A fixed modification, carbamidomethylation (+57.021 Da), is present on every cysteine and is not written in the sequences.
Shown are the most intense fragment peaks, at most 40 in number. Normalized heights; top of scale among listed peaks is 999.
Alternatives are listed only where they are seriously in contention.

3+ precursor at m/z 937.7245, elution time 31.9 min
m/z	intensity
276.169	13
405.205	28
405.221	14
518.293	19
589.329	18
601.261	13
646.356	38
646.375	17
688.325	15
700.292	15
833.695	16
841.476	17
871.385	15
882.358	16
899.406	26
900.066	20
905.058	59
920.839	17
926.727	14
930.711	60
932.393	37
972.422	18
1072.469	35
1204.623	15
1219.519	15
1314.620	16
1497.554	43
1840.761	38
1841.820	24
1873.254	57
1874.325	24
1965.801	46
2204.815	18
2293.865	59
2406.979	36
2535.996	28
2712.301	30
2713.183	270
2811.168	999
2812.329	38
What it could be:
1) SDISERPSVDDIES[+79.9663]ETGS[+79.9663]TGALETR, tentative, 50%
2) SDISERPSVDDIES[+79.9663]ETGST[+79.9663]GALETR, doubtful, 15%
3) SDISERPSVDDIES[+79.9663]ET[+79.9663]GSTGALETR, doubtful, 15%
4) something unlisted, doubtful, 20%
Localization is not certain.
Protein: Phospholipid transfer protein C2CD2L (C2CD2L, O14523)
Location: 606-630
Protein's organism: Homo sapiens
Observed mass: 2810.152 Da
Assignments for the leading candidate: 2811.17 = p, 2293.87 = b21, 905.06 = p-H3PO4+++, 1497.55 = y13, 1840.76 = b16, 646.36 = y6, 2406.98 = b22, 1072.47 = y10, 405.21 = y3, 2536.00 = b23, 518.29 = y4, 2204.82 = b20-H2O, 589.33 = y5, 920.84 = y16++, 1314.62 = b12, 688.33 = b6, 1219.52 = b23-H3PO4++, 700.29 = y13-H3PO4++, 276.17 = y2, 601.26 = b11++

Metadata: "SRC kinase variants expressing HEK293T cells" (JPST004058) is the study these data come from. The biological material was derived from Homo sapiens. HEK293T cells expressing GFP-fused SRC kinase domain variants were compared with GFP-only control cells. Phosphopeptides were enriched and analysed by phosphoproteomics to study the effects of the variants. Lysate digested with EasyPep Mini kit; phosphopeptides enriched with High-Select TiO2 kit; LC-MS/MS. Sample details: strain: HEK293T; material: cell lysate; extract: TiO2 phosphopeptide enrichment; genotype: GFP only (control). Digestion of the proteins employed trypsin.